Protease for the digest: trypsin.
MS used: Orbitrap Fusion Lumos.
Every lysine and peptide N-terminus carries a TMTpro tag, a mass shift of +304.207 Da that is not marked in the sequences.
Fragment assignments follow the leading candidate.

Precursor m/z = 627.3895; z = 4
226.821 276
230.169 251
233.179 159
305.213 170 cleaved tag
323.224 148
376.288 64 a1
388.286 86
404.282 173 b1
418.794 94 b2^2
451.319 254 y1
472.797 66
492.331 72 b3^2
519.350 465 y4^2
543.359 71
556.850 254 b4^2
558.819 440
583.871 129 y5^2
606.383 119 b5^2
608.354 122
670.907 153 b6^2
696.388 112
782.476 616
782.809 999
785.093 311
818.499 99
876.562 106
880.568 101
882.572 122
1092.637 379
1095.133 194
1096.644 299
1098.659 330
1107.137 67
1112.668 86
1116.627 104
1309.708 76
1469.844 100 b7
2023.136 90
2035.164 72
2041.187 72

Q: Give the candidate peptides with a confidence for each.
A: VKFEVEEPGKK
Conf.: firm, 99%
Could also be: none

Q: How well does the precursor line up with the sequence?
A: The error is -1.0 ppm, given a calculated m/z of 627.3901.

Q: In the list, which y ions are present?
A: y1, y4 and y5.